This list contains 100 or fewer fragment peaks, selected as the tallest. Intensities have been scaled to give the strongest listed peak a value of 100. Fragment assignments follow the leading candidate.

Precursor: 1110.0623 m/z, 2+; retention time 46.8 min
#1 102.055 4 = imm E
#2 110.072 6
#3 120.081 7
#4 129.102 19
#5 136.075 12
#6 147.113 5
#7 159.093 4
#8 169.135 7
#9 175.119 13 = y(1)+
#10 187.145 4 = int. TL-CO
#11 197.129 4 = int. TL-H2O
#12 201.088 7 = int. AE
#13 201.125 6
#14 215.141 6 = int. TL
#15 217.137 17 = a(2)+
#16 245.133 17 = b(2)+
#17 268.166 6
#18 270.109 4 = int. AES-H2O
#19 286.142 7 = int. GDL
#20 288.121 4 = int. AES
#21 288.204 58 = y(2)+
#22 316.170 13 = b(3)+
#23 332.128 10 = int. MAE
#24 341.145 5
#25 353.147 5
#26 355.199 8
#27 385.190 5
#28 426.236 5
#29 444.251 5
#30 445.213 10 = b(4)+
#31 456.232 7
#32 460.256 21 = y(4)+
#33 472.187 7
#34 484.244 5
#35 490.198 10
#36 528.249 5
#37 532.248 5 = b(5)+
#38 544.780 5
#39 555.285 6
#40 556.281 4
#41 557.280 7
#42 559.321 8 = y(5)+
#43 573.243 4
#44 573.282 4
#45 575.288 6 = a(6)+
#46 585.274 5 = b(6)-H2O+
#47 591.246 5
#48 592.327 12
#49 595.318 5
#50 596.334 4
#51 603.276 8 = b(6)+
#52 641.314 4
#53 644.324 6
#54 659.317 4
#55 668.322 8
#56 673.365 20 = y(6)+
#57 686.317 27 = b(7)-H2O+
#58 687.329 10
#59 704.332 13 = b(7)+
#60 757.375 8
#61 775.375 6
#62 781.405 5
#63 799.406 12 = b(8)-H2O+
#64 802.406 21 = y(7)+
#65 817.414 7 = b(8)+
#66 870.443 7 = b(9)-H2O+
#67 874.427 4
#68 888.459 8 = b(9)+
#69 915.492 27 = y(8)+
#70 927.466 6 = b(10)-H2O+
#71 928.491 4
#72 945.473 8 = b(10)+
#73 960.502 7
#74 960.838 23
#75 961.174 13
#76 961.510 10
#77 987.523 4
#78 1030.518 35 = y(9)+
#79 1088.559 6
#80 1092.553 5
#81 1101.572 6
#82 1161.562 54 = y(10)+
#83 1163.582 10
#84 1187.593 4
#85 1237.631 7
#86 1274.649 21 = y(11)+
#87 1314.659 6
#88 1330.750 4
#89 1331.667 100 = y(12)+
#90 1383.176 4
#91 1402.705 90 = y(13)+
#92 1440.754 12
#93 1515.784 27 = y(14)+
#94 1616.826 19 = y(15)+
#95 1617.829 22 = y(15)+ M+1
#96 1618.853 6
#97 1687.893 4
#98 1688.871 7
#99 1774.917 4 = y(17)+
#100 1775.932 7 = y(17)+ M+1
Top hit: IMAESATLAGLMDIENVGDLR
Probability: 99%
Next best: -
Mods: none
Formula: C93H159N25O33S2
Matched intensity: 66%
Bonds covered: 18 of 20
Protein: Alanine--tRNA ligase (alaS, P61710)
Species: Methanococcus maripaludis
Precursor neutral mass: 2218.110 Da
Stretches of unproven order: I1-M2, G18-D19

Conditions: Species listed for the study: Nitratidesulfovibrio vulgaris str. Hildenborough and Methanococcus maripaludis S2. Experimental condition: treatment: monoculture; material: whole cells; medium: CCMA medium, anaerobic, 37 °C; time: stationary phase. Peptides were generated by digestion with trypsin. Instrument and fragmentation method: Orbitrap Exploris 480, HCD.